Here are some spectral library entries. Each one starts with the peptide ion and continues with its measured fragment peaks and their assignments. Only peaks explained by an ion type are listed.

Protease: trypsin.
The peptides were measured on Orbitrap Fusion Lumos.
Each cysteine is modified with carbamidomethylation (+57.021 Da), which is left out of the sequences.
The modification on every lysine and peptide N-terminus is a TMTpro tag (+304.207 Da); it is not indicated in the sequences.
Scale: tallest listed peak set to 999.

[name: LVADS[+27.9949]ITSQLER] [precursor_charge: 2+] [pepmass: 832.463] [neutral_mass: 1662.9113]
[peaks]
> 305.215: 322 intact tag
> 390.305: 418 a1+
> 400.218: 114 y3-NH3+
> 418.298: 999 b1+
> 517.368: 448 b2+
> 588.407: 141 b3+
> 632.336: 143 y5+
> 703.431: 399 b4+
> 818.460: 242 b5+
> 823.455: 235 p-H2O++
> 931.542: 208 b6+
> 961.493: 974 y8+
> 1076.525: 245 y9+
> 1147.555: 533 y10+
> 1246.623: 905 y11+
> 1489.798: 157 b11+
How sure: 90%

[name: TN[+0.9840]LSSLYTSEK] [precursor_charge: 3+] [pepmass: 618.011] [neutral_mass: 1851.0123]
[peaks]
> 136.075: 637 immonium Y
> 237.122: 57 YT-CO internal
> 265.119: 57 YT internal
> 281.679: 55 y2-H2O++
> 305.214: 135 intact tag
> 451.319: 944 y1+
> 521.288: 645 b2+
> 562.351: 103 y2-H2O+
> 580.361: 573 y2+
> 634.371: 290 b3+
> 667.393: 834 y3+
> 703.393: 337 b4-H2O+
> 721.402: 339 b4+
> 768.441: 548 y4+
> 780.442: 82 a5+
> 790.424: 981 b5-H2O+
> 808.435: 999 b5+
> 893.523: 149 a6+
> 903.510: 306 b6-H2O+
> 913.495: 69 y5-H2O+
> 921.520: 564 b6+
> 931.499: 178 y5+
> 1084.583: 54 b7+
How sure: 98%

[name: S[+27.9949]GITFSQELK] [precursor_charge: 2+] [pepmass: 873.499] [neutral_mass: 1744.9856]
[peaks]
> 305.215: 393 intact tag
> 420.245: 147 b1+
> 451.320: 999 y1+
> 477.264: 185 b2+
> 562.353: 383 a3+
> 564.408: 483 y2+
> 590.349: 327 b3+
> 691.397: 287 b4+
> 693.447: 275 y3+
> 838.471: 263 b5+
> 864.498: 139 p-H2O++
> 908.535: 284 y5+
> 925.497: 249 b6+
> 1053.556: 242 b7+
> 1055.605: 136 y6+
> 1156.653: 273 y7+
> 1182.601: 716 b8+
> 1295.689: 289 b9+
How sure: 90%